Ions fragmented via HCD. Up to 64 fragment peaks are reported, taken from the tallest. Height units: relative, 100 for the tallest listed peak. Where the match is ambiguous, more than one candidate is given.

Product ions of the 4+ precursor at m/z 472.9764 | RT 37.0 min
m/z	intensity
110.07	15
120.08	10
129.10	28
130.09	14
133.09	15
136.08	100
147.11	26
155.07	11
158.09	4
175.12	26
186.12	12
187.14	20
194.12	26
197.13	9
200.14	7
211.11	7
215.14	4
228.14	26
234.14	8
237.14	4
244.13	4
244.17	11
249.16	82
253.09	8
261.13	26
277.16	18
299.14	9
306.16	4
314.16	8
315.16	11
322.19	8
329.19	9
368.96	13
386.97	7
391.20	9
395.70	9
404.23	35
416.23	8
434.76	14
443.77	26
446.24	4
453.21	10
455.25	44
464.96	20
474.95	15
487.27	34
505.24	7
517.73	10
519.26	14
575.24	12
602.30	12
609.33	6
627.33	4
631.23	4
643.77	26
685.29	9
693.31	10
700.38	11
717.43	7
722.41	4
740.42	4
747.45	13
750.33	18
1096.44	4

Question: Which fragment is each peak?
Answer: 175.12 is y1+ +R | 404.23 is y3+ +QT | 519.26 is y4+ +D | 395.70 is y6++ +RD | 453.21 is y7++ +D | 517.73 is y8++ +E | 575.24 is y9++ +D | 643.77 is y10++ +H | 693.31 is y11++ +V | 750.33 is y12++ +N | 277.16 is b2+ +LY | 740.42 is b6+ | 158.09 is y1-NH3+ | 249.16 is a2+ | 391.20 is internal-YLN | 110.07 is immonium H | 136.08 is immonium Y

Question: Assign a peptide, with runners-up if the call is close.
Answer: LYLNVHDEDRDDQTR
Posterior probability: 99%

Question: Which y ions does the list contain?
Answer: y1, y3, y4, y6, y7, y8, y9, y10, y11 and y12.

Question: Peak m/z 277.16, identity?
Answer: At m/z 277.16 the ion is b2+, which denotes the first 2 residues (LY), charge 1+.

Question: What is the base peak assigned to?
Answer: The m/z 136.08 peak is immonium Y, meaning the immonium ion of tyrosine.

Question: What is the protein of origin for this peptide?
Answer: Cytoplasmic dynein 1 light intermediate chain 1 (DYNC1LI1, Q9Y6G9), residues 102 to 116.